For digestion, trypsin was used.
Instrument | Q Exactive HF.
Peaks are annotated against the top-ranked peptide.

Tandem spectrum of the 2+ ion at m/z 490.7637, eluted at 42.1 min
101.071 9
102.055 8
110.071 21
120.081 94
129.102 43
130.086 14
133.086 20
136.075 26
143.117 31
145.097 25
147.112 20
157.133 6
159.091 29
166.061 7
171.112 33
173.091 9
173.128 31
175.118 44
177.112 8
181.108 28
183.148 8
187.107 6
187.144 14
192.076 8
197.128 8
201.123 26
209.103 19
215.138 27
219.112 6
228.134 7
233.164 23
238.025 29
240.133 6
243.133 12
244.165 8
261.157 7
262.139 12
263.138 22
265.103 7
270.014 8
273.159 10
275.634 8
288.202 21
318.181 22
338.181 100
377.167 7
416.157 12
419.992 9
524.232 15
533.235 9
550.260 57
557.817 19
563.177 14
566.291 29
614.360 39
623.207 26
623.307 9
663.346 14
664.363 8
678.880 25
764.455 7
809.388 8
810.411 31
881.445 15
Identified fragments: y2 at 338.18 | immonium F at 120.08 | y4 at 550.26 | y1 at 175.12 | b2 at 171.11 | y6 at 810.41 | a2 at 143.12 | immonium Y at 136.08 | b3 at 318.18 | y7 at 881.45 | y5 at 663.35 | y4-17 at 533.24 | y4^2+ at 275.63
Best hit: VAFIPDYR - 0.99
Modifications: none
Formula: C47H69N11O12
Error: +0.1 ppm
Backbone bonds with an ion: 6 of 7
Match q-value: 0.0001
Neutral mass: 979.513 Da